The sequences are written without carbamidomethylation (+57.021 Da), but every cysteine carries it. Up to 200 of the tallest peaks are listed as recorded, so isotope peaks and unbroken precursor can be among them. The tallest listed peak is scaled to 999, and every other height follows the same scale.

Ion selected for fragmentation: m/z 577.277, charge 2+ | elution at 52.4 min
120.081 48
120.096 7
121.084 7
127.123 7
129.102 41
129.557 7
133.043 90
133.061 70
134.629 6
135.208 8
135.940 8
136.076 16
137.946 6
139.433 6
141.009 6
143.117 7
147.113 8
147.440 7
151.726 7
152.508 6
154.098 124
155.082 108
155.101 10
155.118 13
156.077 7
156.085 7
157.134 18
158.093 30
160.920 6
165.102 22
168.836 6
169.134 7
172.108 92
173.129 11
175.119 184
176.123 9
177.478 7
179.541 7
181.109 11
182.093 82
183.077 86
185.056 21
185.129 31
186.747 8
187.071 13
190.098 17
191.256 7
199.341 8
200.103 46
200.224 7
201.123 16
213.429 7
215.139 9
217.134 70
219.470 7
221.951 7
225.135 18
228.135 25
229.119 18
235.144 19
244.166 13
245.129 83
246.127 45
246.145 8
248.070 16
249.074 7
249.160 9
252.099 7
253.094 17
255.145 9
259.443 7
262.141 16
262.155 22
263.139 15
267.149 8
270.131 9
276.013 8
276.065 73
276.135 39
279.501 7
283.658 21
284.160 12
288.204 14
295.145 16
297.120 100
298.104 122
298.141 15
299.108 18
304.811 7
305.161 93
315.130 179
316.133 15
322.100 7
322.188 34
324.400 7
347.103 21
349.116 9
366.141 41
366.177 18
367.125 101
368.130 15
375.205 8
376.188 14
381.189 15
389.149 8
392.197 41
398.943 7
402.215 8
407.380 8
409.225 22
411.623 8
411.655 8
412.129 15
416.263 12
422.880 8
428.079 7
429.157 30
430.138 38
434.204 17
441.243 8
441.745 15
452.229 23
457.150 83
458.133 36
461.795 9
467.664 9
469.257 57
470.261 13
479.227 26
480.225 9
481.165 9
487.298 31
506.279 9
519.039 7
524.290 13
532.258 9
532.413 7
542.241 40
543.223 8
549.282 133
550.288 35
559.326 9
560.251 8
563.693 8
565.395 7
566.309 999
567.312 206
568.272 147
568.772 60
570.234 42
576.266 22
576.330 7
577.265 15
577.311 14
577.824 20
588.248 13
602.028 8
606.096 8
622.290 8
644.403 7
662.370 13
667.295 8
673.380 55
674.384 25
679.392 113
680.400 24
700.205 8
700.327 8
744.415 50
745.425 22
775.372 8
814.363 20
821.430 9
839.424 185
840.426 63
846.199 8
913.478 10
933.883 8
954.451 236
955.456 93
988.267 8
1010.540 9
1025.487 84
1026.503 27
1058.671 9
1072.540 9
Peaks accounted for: 175.119 = y1+; 322.188 = y2+; 469.257 = y3+; 566.309 = y4+; 283.658 = y4++; 679.392 = y5+; 839.424 = y6+; 954.451 = y7+; 1025.487 = y8+; 200.103 = b2+; 315.130 = b3+; 588.248 = b5+; 158.093 = y1-NH3+; 305.161 = y2-NH3+; 452.229 = y3-NH3+; 549.282 = y4-NH3+; 662.370 = y5-NH3+; 182.093 = b2-H2O+; 183.077 = b2-NH3+; 297.120 = b3-H2O+; 298.104 = b3-NH3+; 457.150 = b4-H2O+; 458.133 = b4-NH3+; 570.234 = b5-H2O+; 814.363 = b7-H2O+; 172.108 = a2+; 560.251 = a5+; 568.272 = precursor-H2O++; 187.071 = int(AD); 217.134 = int(PF-CO); 245.129 = int(PF); 248.070 = int(DC-CO); 267.149 = int(FF-CO); 276.065 = int(DC); 295.145 = int(FF); 347.103 = int(ADC); 389.149 = int(DCI); 392.197 = int(PFF); 120.081 = F immonium; 133.043 = C(cam) immonium; 121.084 = F immonium iso1; 176.123 = y1+ iso1; 284.160 = y4++ iso1; 299.108 = b3-NH3+ iso1; 316.133 = b3+ iso1; 470.261 = y3+ iso1; 550.288 = y4-NH3+ iso1; 567.312 = y4+ iso1; 568.772 = precursor-H2O++ iso1; 680.400 = y5+ iso1; 840.426 = y6+ iso1; 955.456 = y7+ iso1
Ranked matches:
1. QADCIPFFR, 0.99
Mods: only the fixed ones | Calculated monoisotopic mass: 1152.5386 Da | Share of listed intensity explained: 67% | Cleavages seen: 8 of 8 | Protein: Myeloperoxidase (MPO, P05164) | Protein positions: 306-314 | Precursor neutral mass: 1152.539 Da

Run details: Organism of origin: Homo sapiens. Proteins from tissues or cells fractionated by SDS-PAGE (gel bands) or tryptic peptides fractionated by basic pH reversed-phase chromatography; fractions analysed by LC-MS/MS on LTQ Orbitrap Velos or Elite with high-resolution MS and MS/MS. The sample: clinical group: histologically normal; time: adult; material: monocytes; extract: basic reversed-phase peptide fractionation; method: basic reversed-phase fractionation, LTQ Orbitrap Elite; fraction: 24. The experiment used HCD for fragmentation.